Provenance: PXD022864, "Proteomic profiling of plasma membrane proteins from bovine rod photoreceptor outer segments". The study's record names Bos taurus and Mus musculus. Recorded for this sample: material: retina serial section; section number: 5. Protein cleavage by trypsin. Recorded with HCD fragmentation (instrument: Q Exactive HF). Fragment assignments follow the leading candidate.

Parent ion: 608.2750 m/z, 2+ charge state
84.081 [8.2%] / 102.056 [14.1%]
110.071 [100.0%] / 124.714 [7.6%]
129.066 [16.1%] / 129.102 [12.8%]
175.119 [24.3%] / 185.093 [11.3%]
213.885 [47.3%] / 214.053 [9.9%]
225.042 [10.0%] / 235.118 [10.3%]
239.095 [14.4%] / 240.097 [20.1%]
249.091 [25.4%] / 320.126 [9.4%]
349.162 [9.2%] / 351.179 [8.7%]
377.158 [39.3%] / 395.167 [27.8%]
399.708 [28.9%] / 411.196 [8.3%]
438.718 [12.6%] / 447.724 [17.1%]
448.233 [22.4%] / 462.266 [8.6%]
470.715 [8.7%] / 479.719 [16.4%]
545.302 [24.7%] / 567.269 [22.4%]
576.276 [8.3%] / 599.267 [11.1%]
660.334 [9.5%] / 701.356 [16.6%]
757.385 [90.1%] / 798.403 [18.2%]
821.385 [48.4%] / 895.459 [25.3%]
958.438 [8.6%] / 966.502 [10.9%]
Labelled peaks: 175.12: y1 +R; 462.27: y4 +SVT; 821.39: y7 +PDM[Oxidation]; 411.20: y7++; 958.44: y8 +H; 479.72: y8++; 395.17: b3 +EQH; 545.30: y5-CH4SO; 660.33: y6-CH4SO; 757.39: y7-CH4SO; 447.72: y8-CH4SO++; 470.72: y8-H2O++; 240.10: b2-H2O; 377.16: b3-H2O; 102.06: a1; 576.28: precursor-CH4SO++; 599.27: precursor-H2O++; 110.07: immonium H
Candidate: EQHPDM[Oxidation]SVTR (confidence 90%)
Modified residues: oxidation on M6
Chemical formula: C48H78N16O19S
Bond coverage: 4 of 9
Neutral mass: 1214.535 Da